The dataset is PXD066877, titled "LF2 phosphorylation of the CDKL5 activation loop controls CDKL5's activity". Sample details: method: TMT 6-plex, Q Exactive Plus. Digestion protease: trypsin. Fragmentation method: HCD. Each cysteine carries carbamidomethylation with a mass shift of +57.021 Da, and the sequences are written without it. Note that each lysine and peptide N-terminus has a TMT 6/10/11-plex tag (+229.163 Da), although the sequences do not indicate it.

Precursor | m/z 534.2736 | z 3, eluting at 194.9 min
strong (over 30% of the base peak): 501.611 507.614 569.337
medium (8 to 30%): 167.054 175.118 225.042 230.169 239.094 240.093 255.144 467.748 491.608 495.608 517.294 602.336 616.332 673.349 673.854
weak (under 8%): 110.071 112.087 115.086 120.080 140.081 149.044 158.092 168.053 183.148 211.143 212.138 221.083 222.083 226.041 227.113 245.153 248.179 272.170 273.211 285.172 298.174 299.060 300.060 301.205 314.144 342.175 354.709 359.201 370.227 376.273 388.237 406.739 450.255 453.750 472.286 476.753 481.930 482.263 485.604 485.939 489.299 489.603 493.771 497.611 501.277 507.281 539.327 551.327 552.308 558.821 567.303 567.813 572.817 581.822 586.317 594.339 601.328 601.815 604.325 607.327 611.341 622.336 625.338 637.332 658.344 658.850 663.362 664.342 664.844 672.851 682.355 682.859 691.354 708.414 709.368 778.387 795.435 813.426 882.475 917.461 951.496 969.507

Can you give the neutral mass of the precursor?
1599.799 Da = 3 × (m/z − 1.00728).

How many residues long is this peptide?
Residue count: 12.

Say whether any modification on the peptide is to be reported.
Yes. To report: phosphorylation on S2.

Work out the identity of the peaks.
112.087 -> imm R-NH3, 120.080 -> imm F, 158.092 -> y1-NH3, 175.118 -> y1, 183.148 -> internal-PL-CO, 211.143 -> internal-PL, 230.169 -> intact tag, 255.144 -> y2-NH3, 272.170 -> y2, 273.211 -> a1, 285.172 -> y5²⁺, 298.174 -> internal-PLS, 301.205 -> b1, 342.175 -> y3-NH3, 354.709 -> y6-NH3²⁺, 359.201 -> y3, 370.227 -> b2-H3PO4, 406.739 -> y7²⁺, 450.255 -> y8²⁺, 467.748 -> b7-H3PO4²⁺, 472.286 -> y4, 493.771 -> y9²⁺, 501.611 -> precursor-H3PO4³⁺, 517.294 -> b3-H3PO4, 551.327 -> y5-H2O, 552.308 -> y5-NH3, 567.303 -> y10²⁺, 569.337 -> y5, 572.817 -> b9-H3PO4²⁺, 601.815 -> y11-H3PO4²⁺, 604.325 -> b4-H3PO4, 616.332 -> b10-H3PO4²⁺, 691.354 -> b5-H3PO4, 708.414 -> y6-NH3, 778.387 -> b6-H3PO4, 795.435 -> y7-NH3, 882.475 -> y8-NH3, 969.507 -> y9-NH3

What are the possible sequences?
1. AS[Phospho]FSSSRPLSPR, probability 98%

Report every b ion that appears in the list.
b1.

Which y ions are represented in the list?
y1, y2, y3, y4, y5, y7, y8, y9 and y10.

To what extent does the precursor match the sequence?
Calc. m/z 534.2730, error +1.0 ppm.

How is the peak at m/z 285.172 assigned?
The ion y5²⁺ accounts for m/z 285.172: the last 5 residues (PLSPR), charge 2+.